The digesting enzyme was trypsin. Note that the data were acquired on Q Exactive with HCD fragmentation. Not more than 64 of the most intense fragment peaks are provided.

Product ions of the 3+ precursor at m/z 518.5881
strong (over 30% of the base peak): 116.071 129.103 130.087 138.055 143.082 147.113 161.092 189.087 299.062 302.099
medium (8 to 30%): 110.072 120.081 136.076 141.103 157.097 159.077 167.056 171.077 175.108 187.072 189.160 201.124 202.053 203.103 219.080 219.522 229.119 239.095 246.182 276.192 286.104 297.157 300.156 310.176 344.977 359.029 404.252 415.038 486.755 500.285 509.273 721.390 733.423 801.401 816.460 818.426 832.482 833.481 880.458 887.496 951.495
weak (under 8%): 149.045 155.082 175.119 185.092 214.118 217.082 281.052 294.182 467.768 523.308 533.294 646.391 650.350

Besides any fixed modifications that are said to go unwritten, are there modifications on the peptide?
Yes, the peptide bears oxidation on M8 and a diglycine remnant of ubiquitin on K10.

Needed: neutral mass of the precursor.
Result 1552.742 Da; calc: (m/z − 1.00728) × 3.

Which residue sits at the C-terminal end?
Lysine, i.e. K.

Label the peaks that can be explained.
147.113	y_1
246.182	y_2
404.252	y_4
646.391	y_5
733.423	y_6
880.458	y_7
951.495	y_8
189.087	b_2
129.103	y_1-18
130.087	y_1-17
816.460	y_7-64
887.496	y_8-64
171.077	b_2-18
286.104	b_3-18
161.092	a_2
300.156	internal-ADL
302.099	internal-DAD
500.285	internal-K(gg)SAV

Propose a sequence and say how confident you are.
#1 STDADLAM(ox)SK(gg)SAVK [99%]

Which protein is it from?
Bridging integrator 3 (BIN3, Q9NQY0), residues 48 to 61.

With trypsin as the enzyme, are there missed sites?
It has none.